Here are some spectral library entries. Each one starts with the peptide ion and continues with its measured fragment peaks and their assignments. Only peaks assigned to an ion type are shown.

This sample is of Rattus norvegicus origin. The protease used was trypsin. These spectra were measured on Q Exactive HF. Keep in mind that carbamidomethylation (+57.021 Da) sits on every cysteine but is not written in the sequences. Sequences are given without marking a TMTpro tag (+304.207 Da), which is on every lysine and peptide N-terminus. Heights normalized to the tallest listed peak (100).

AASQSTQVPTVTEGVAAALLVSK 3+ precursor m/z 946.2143
280.17 = 5 [internal-VPT-18]
298.18 = 3 [internal-VPT]
305.21 = 4 [tag ion]
348.26 = 3 [a1]
376.25 = 3 [b1]
399.22 = 3 [internal-PTVT]
447.29 = 3 [b2]
451.32 = 22 [y1]
528.26 = 3 [internal-PTVTE]
538.35 = 29 [y2]
585.29 = 6 [internal-PTVTEG]
637.42 = 24 [y3]
644.37 = 3 [b4-18]
662.38 = 5 [b4]
731.40 = 3 [b5-18]
749.41 = 8 [b5]
750.50 = 16 [y4]
832.45 = 9 [b6-18]
850.46 = 8 [b6]
863.59 = 8 [y5]
934.63 = 6 [y6]
950.52 = 3 [a7]
960.51 = 8 [b7-18]
978.52 = 33 [b7]
1005.66 = 5 [y7]
1049.59 = 5 [a8]
1059.57 = 3 [b8-18]
1076.70 = 3 [y8]
1077.59 = 100 [b8]
1275.69 = 4 [b10]
1356.74 = 10 [b11-18]
1374.76 = 7 [b11]
1475.80 = 4 [b12]
1661.86 = 4 [b14]
1760.94 = 3 [b15]
Match confidence: 0.99

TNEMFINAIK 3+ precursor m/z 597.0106
120.08 = 68 [imm. F]
158.09 = 6 [internal-NA-28]
186.09 = 6 [internal-NA]
228.13 = 7 [internal-IN]
233.16 = 6 [internal-FI-28]
261.16 = 2 [internal-FI]
299.17 = 5 [internal-INA]
305.21 = 6 [tag ion]
375.20 = 2 [internal-FIN]
406.26 = 5 [b1]
451.32 = 76 [y1]
520.30 = 8 [b2]
564.40 = 45 [y2]
621.35 = 6 [a3]
635.44 = 18 [y3]
649.35 = 84 [b3]
732.46 = 6 [y4-17]
749.48 = 25 [y4]
752.39 = 11 [a4]
762.37 = 2 [b4-18]
763.36 = 1 [b4-17]
780.39 = 100 [b4]
845.54 = 2 [y5-17]
862.57 = 4 [y5]
899.46 = 14 [a5]
909.45 = 1 [b5-18]
927.46 = 77 [b5]
1012.55 = 1 [a6]
1040.54 = 7 [b6]
1154.58 = 2 [b7]
1225.62 = 9 [b8]
Match confidence: 0.99